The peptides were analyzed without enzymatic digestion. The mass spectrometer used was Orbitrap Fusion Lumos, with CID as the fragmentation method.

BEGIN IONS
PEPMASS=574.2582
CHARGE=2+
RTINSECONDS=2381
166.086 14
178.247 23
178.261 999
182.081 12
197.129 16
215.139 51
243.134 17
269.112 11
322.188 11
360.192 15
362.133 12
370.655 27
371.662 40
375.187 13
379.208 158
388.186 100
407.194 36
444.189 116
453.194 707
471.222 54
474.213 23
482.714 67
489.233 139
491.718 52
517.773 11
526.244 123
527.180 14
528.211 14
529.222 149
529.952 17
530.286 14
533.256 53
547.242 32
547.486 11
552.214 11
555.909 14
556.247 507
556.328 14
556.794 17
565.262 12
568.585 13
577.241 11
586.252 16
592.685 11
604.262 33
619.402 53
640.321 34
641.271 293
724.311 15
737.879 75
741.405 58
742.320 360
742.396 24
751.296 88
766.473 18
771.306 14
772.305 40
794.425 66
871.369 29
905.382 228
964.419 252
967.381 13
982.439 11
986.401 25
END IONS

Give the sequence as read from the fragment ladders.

The precursor has m/z 574.2582 and charge 2+, which gives a neutral mass of 1146.502 Da.

y ladder, read from the C-terminal end, beginning with water plus a proton (19.018):
y1 166.086: +147.068 = F
y2 322.188: +156.102 = R
y3 379.208: +57.020 = G
y4 526.244: +147.036 = M(+15.99)
y5 641.271: +115.027 = D
y6 742.320: +101.049 = T
y7 905.382: +163.062 = Y
From: last y ion; to: whole peptide (MH+); difference: 242.13 = perhaps E + L/I, or K + N (order unknown)

Start at 1.007 (a proton) and follow the b series from the N-terminus:
b2 243.134: +242.127 = perhaps E + L/I, or K + N (order unknown)
b? 982.439: +739.305 = a gap (residues unknown)
Going from the last b ion to the whole peptide (MH+ minus water): 147.06 = F

Result: [242.127 Da]YTDM(+15.99)GRF, incomplete where a mass is shown.

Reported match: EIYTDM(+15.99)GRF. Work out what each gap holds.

- EI: calculated 242.127, observed 242.127
The whole peptide comes to 1146.502 Da, against 1146.502 measured.

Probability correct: 99%
Fragment assignments:
| m/z | ion |
|---|---|
| 166.086 | y1 |
| 215.139 | a2 |
| 243.134 | b2 |
| 322.188 | y2 |
| 371.662 | y6^2 |
| 379.208 | y3 |
| 388.186 | b3-H2O |
| 444.189 | y7-H2O^2 |
| 453.194 | y7^2 |
| 482.714 | b8-H2O^2 |
| 489.233 | b4-H2O |
| 491.718 | b8^2 |
| 526.244 | y4 |
| 527.180 | YTDM(+15.99) internal |
| 604.262 | b5-H2O |
| 641.271 | y5 |
| 724.311 | y6-H2O |
| 742.320 | y6 |
| 751.296 | b6-H2O |
| 905.382 | y7 |
| 964.419 | b8-H2O |
| 982.439 | b8 |